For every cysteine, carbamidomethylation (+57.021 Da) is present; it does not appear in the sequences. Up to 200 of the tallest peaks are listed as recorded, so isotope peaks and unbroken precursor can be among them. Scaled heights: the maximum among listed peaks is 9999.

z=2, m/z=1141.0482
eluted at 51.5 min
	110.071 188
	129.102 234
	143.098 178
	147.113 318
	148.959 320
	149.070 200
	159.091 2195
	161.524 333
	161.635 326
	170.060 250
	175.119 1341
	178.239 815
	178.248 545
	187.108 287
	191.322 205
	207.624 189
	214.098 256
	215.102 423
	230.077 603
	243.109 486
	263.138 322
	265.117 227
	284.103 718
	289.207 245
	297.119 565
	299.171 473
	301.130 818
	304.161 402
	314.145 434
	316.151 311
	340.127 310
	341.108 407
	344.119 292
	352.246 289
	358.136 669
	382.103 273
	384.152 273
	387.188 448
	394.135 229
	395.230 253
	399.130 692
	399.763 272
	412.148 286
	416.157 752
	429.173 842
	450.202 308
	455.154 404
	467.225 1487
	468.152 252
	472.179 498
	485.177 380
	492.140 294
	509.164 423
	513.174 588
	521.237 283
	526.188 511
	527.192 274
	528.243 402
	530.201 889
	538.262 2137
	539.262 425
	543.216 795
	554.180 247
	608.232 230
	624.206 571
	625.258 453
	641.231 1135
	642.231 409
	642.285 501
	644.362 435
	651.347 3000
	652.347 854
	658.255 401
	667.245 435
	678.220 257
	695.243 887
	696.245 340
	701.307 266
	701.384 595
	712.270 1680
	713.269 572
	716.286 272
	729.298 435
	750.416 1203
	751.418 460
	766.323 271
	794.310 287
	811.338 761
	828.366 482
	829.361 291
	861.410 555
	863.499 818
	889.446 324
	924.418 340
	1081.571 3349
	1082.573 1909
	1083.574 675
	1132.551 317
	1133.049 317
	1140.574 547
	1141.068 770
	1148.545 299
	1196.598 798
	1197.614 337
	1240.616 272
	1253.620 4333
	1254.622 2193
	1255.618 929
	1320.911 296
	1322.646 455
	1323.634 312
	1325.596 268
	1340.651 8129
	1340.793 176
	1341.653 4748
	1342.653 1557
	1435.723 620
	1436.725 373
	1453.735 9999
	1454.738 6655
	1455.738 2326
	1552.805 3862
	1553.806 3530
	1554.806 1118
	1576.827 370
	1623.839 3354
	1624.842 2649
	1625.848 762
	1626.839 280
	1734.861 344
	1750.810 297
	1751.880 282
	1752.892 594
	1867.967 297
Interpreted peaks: 175.12 [y1 +R], 304.16 [y2 +E], 467.23 [y3 +Y], 538.26 [y4 +A], 651.35 [y5 +L], 750.42 [y6 +V], 863.50 [y7 +L], 1081.57 [y9 +SM], 1196.60 [y10 +D], 1253.62 [y11 +G], 1340.65 [y12 +S], 1453.74 [y13 +L], 1552.81 [y14 +V], 1623.84 [y15 +A], 301.13 [b2 +WN], 416.16 [b3 +D], 530.20 [b4 +N], 658.26 [b5 +Q], 729.30 [b6 +A], 828.37 [b7 +V], 450.20 [y3-NH3], 521.24 [y4-NH3], 1322.65 [y12-H2O], 1435.72 [y13-H2O], 1734.86 [y16-NH3], 284.10 [b2-NH3], 399.13 [b3-NH3], 513.17 [b4-NH3], 641.23 [b5-NH3], 712.27 [b6-NH3], 811.34 [b7-NH3], 924.42 [b8-NH3], 230.08 [internal ND], 243.11 [internal NQ], 299.17 [internal QAV], 314.15 [internal NQA], 344.12 [internal NDN], 358.14 [internal DNQ], 429.17 [internal DNQA], 472.18 [internal NDNQ], 159.09 [immonium W], 539.26 [y4 M+1], 642.23 [b5-NH3 M+1], 652.35 [y5 M+1], 713.27 [b6-NH3 M+1], 751.42 [y6 M+1], 1082.57 [y9 M+1], 1083.57 [y9 M+2], 1254.62 [y11 M+1], 1255.62 [y11 M+2], 1341.65 [y12 M+1], 1342.65 [y12 M+2], 1436.73 [y13-H2O M+1], 1454.74 [y13 M+1], 1455.74 [y13 M+2], 1553.81 [y14 M+1], 1554.81 [y14 M+2], 1624.84 [y15 M+1], 1625.85 [y15 M+2], 1626.84 [y15 M+3]
Call: WNDNQAVLSGDSMLVLAYER (very high)
Chemical formula: C99H153N27O33S
Calculated monoisotopic mass: 2280.0845 Da
Precursor mass error: -1.2 ppm
Share of listed intensity explained: 78%
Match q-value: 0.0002

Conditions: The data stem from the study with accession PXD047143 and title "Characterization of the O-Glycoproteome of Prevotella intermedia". The sample was obtained from Prevotella intermedia ATCC 25611 = DSM 20706. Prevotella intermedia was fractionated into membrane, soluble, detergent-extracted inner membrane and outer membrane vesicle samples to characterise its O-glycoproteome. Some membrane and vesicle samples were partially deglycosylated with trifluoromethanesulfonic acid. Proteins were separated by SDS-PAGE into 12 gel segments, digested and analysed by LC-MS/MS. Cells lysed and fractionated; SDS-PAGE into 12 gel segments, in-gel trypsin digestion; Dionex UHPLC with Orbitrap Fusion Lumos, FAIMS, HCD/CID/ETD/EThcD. The sample: strain: ATCC 25611. Protein digestion was performed with trypsin. The instrument in this experiment was Orbitrap Fusion Lumos; ions were fragmented by HCD.